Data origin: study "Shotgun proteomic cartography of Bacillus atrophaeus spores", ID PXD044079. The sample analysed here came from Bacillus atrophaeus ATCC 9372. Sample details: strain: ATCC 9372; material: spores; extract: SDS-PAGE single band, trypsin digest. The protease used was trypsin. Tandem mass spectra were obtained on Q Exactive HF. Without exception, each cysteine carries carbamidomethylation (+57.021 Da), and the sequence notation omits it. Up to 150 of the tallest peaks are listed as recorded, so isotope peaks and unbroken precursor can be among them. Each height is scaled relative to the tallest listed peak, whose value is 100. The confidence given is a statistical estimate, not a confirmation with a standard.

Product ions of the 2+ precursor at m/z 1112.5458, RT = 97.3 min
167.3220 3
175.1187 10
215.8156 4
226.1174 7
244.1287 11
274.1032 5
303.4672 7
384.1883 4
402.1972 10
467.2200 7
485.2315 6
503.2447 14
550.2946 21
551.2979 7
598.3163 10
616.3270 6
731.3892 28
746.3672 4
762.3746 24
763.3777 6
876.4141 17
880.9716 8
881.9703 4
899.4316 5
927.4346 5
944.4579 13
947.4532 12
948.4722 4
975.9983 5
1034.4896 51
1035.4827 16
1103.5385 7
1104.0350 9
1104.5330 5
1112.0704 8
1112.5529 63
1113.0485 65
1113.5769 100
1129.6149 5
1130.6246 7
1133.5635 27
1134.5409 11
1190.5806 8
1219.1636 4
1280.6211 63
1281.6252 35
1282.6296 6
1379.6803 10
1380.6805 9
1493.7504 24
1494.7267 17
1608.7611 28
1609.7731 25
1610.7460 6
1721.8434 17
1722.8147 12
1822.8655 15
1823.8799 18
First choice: SADKTIDNVFVSANPDFVER
Estimated probability: 99%
Competing matches: n/a
Mods: none | Molecular formula: C97H150N26O34 | Theoretical neutral mass: 2223.0808 Da | Error: -1.7 ppm | Bond coverage: 14 of 19 | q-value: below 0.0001 | Protein match: Lipoprotein (BATR1942_02175, A0ABN3Z653) | Residues: 142-161 | Taxon: Bacillus atrophaeus | Observed mass: 2223.077 Da
Ion assignments: 175.1187: y1, 550.2946: y4, 762.3746: y6, 876.4141: y7, 947.4532: y8, 1034.4896: y9, 1133.5635: y10, 1280.6211: y11, 1379.6803: y12, 1493.7504: y13, 1608.7611: y14, 1721.8434: y15, 975.9983: y17^2, 274.1032: b3, 402.1972: b4, 503.2447: b5, 616.3270: b6, 944.4579: b9, 384.1883: b4-H2O, 485.2315: b5-H2O, 598.3163: b6-H2O, 927.4346: b9-NH3, 1103.5385: precursor-H2O^2, 244.1287: int DK, 551.2979: y4 iso1, 763.3777: y6 iso1, 1104.0350: precursor-H2O^2 iso1, 1104.5330: precursor-H2O^2 iso2, 1281.6252: y11 iso1, 1282.6296: y11 iso2, 1380.6805: y12 iso1, 1609.7731: y14 iso1